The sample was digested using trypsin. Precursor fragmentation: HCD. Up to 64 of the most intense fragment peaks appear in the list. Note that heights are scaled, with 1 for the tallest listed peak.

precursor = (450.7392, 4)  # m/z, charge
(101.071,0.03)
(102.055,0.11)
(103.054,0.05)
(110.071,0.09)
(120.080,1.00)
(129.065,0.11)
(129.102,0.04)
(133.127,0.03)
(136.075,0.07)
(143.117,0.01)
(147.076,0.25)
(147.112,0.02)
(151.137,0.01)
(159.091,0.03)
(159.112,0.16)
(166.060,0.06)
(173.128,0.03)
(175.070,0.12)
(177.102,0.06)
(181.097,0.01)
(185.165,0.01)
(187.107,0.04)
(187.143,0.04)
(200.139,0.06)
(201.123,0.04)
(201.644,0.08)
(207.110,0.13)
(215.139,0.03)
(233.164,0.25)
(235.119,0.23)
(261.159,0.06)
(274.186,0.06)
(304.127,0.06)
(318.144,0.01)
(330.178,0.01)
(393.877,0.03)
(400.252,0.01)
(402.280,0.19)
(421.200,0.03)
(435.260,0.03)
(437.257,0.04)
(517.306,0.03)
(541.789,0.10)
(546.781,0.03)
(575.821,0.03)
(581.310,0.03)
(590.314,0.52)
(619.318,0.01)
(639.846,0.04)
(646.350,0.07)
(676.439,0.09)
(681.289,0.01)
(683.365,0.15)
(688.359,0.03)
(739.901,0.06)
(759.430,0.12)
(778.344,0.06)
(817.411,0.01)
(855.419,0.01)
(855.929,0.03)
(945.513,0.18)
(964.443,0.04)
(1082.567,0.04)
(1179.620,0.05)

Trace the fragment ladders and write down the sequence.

The 4+ precursor ion, m/z 450.7392, has neutral mass 1798.928 Da.

y-ion series, C-terminus onward, starting at 19.018 (water plus a proton):
y1 147.112: +128.094 = K
y3 402.280: +255.168 = tentatively R + V, order unknown
y4 517.306: +115.026 = D
y5 646.350: +129.044 = E
y6 759.430: +113.080 = L/I
y7 945.513: +186.083 = W
y8 1082.567: +137.054 = H
y9 1179.620: +97.053 = P
From the last y ion to the whole peptide (MH+): 620.31 = a stretch that the mass alone does not identify

b ladder from the N-terminus, baseline proton = 1.007:
b2 175.070: +174.063 = possibly S + S
b? 855.419: +680.349 = a stretch that the mass alone does not identify

Across the two ladders, b 175.070 to the complement of y 1179.620: 446.25 = a stretch that the mass alone does not identify

These singly charged ions give only part of the sequence: <174.063><446.25>PHWLED<255.168>K. Each L may be isoleucine.

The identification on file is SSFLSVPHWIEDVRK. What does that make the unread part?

174.063 Da is SS, whose residues add up to 174.064.
446.25 Da is FLSV, whose residues add up to 446.253.
255.168 Da is VR, whose residues add up to 255.170.
Whole peptide: calculated 1798.937 Da, measured 1798.928.

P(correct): 99%
Assignments: Imm-E = 102.055, Imm-H = 110.071, Imm-F = 120.080, y1-H2O = 129.102, a2 = 147.076, y1 = 147.112, Imm-W = 159.091, internal SV-CO = 159.112, internal LS-CO = 173.128, b2 = 175.070, internal SV = 187.107, internal LS = 201.123, y3++ = 201.644, internal FL-CO = 233.164, internal PH = 235.119, internal FL = 261.159, b3-H2O = 304.127, y9+++ = 393.877, y3 = 402.280, y4 = 517.306, y8++ = 541.789, y9-H2O++ = 581.310, y9++ = 590.314, y10++ = 639.846, y5 = 646.350, y11++ = 683.365, y12++ = 739.901, y6 = 759.430, internal PHWIED = 778.344, b8 = 855.419, y7 = 945.513, y8 = 1082.567, y9 = 1179.620